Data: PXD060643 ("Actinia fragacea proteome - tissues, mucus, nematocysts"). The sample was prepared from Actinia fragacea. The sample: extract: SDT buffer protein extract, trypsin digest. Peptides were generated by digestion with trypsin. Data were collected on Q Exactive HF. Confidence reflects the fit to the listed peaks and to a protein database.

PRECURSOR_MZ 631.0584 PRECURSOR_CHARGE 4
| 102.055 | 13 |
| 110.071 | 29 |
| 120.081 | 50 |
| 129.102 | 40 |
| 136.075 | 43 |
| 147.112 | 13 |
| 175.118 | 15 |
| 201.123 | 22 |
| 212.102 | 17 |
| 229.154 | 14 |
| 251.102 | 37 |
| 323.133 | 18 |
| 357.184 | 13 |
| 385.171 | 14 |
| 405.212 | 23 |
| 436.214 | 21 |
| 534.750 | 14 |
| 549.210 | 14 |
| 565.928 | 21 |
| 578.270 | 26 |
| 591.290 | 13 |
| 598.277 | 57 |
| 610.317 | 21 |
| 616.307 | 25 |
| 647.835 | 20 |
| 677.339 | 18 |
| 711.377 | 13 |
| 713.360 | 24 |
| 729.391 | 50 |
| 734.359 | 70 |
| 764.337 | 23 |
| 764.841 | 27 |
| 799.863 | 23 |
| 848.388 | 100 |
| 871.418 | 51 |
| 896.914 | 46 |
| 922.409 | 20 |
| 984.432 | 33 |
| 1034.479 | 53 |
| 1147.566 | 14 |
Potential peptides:
1) FKEPNLPPAGC(+57.02)YIYHGVSGVC(+57.02)R (0.99)
PTMs: carbamidomethylation on C11 and carbamidomethylation on C21; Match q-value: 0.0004; Source protein: Trefoil factor 2-like (LOC116305200, A0A6P8IY78); Cleavage: one end was not made by the enzyme; Residues the ladder does not order: F1-E3, P4-N5, G10-Y12, S18-C21
Peaks accounted for: y15 2+ at 848.388; y7 at 734.359; y16 3+ at 598.277; y9 at 1034.479; y8 at 871.418; F immonium at 120.081; b6 at 729.391; y16 2+ at 896.914; Y immonium at 136.075; H immonium at 110.071; y13 2+ M+1 at 764.841; y5 at 578.270; b5 at 616.307; y14 2+ at 799.863; y13 2+ at 764.337; b3 at 405.212; y8 2+ at 436.214; y15 3+ at 565.928; y6 at 677.339; internal PN at 212.102; y1 at 175.118; y10 at 1147.566; internal PAGC(+57.02)Y at 549.210; E immonium at 102.055; b6-H2O at 711.377